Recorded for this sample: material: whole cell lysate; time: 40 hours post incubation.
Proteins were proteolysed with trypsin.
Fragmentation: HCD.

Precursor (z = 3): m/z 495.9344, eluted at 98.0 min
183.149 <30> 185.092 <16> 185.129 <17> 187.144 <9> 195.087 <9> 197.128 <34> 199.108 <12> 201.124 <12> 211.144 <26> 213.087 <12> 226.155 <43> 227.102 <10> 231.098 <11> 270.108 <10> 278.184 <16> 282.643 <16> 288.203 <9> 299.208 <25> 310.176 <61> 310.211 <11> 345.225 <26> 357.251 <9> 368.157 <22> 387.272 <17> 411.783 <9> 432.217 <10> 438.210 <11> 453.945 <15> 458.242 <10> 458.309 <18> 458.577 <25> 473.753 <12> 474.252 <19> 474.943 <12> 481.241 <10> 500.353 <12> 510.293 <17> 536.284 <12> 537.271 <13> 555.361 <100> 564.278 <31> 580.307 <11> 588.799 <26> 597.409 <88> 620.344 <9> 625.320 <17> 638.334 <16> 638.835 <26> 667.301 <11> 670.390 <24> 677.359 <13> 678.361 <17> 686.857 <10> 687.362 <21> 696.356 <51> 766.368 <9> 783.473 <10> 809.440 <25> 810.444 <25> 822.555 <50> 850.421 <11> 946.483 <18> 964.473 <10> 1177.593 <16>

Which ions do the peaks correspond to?
310.176 y2 +YK, 510.293 y4 +TV, 625.320 y5 +D, 696.356 y6 +A, 809.440 y7 +I, 473.753 y8^2+ +H, 588.799 y10^2+ +TE, 638.334 y11^2+ +V, 686.857 y12^2+ +P, 458.242 y12^3+, 211.144 b2 +LP, 310.211 b3 +V, 677.359 b6 +TEH, 183.149 a2, 368.157 int. TEH, 481.241 int. TEHI, 564.278 int. PVTEH, 810.444 y7 iso1

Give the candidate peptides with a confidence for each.
LPVTEHIADTVYK - very high, 99%
Probably mixed in: LAM(ox)EDKLDPIIGR (3+, m/z 496.27): 185.129 b2, 345.225 y3, 458.309 y4, 555.361 y5, 670.390 y6, 783.473 y7